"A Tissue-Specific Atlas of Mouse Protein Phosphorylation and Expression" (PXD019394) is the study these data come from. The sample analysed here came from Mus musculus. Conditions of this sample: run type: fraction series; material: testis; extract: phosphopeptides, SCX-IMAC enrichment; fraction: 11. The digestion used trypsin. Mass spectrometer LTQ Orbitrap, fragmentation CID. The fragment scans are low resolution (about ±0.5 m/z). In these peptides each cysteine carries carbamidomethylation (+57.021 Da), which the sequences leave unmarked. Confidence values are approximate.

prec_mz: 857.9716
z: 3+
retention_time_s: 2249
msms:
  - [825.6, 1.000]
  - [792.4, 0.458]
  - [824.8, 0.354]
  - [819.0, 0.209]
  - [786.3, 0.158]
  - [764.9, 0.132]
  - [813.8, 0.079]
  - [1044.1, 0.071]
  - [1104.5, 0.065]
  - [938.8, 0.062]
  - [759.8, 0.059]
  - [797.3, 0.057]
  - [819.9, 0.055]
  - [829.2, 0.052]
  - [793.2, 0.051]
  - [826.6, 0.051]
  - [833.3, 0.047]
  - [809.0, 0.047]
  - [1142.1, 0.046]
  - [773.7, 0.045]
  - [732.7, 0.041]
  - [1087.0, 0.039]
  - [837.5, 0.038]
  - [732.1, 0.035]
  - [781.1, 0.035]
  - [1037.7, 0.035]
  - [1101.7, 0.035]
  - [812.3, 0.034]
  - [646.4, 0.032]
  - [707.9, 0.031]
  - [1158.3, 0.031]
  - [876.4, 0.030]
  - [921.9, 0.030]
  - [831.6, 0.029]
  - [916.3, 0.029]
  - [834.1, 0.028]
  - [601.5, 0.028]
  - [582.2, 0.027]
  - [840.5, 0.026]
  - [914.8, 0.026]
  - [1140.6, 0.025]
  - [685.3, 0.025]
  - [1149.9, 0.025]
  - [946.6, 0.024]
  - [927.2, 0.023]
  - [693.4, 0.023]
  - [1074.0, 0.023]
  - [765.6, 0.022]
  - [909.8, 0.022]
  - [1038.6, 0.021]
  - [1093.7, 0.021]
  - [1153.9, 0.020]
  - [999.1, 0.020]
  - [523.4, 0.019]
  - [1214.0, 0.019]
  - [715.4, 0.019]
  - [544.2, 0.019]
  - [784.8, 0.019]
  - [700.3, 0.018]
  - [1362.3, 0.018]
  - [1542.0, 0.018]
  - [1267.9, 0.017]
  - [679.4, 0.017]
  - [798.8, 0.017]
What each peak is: 646.4 [y5], 876.4 [y7], 1158.3 [y9], 582.2 [b5], 707.9 [b11²⁺], 1087.0 [b17²⁺], 1104.5 [y18-H3PO4²⁺], 601.5 [b10-H3PO4²⁺], 914.8 [b15-H3PO4²⁺], 825.6 [p-H3PO4³⁺]
What it could be: {"HEAEDCKFS[Phospho]DDS[Phospho]DDDFVQPR": "99%"}
Chemical formula: C99H144N28O47P2S
Backbone bonds with an ion: 5 of 19
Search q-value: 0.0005
Protein: Transcription intermediary factor 1-alpha (Trim24, Q64127)
Species: Mus musculus
Precursor neutral mass: 2570.893 Da